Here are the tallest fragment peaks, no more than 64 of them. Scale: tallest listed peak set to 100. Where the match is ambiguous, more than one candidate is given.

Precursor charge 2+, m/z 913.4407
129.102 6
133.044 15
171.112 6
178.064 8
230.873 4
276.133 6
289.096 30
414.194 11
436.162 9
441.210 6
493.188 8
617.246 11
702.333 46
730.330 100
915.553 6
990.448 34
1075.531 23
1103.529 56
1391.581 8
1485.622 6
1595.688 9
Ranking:
1. (cam)-C(cam)RDQLPYIC(cam)QFGIV [unlikely]
2. C(cam)RD(cam)QLPYIC(cam)QFGIV [unlikely]
The site of the modification is ambiguous.
Observed mass: 1824.867 Da
Peaks accounted for, taking the likeliest candidate: 617.246 [b4]; 730.330 [b5]; 990.448 [b7]; 1103.529 [b8]; 702.333 [a5]; 1075.531 [a8]; 171.112 [GI internal]; 276.133 [QF internal]; 289.096 [C(cam)Q internal]; 436.162 [C(cam)QF internal]; 493.188 [C(cam)QFG internal]; 133.044 [immonium C(cam)]

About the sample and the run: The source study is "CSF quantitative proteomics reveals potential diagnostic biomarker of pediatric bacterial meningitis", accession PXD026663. The sample was sourced from Homo sapiens. Recorded for this sample: material: cerebrospinal fluid. Digested with trypsin. The spectra were recorded on Q Exactive. Charge deconvolution was applied to those fragments whose charge was readable.